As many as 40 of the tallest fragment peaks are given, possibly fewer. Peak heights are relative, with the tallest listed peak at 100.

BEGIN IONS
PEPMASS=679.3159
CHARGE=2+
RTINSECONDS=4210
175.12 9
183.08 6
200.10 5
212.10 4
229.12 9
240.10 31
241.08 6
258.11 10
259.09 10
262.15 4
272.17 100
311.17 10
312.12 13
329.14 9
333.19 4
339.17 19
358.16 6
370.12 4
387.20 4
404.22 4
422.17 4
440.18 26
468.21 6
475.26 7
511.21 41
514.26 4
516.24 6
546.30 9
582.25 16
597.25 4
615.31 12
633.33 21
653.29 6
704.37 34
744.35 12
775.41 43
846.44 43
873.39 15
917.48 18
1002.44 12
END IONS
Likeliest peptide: QQVEEEVEDPR
Reliability: 99%
Modified residues: none; Formula: C55H88N16O24; Monoisotopic mass: 1356.6157 Da; Precursor error: +1.1 ppm; Backbone bonds with an ion: 8 of 10; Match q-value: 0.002
Fragment matches: 272.17 y2; 240.10 b2-NH3; 339.17 b3-NH3; 873.39 y7; 744.35 y6; 1002.44 y8; 615.31 y5; 175.12 y1; 358.16 VEE internal; 516.24 y4; 468.21 b4-NH3; 387.20 y3; 597.25 b5-NH3

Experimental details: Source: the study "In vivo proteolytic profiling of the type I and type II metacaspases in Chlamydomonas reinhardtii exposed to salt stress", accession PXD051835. Material from Chlamydomonas reinhardtii was analysed. Conditions of this sample: material: cells; extract: N-terminal peptides enriched by strong cation exchange; mix: wild type (light label) and metacaspase mutant (heavy label). Cleavage enzyme: trypsin. The fragmentation method was HCD, and the measurements were made on Q Exactive HF.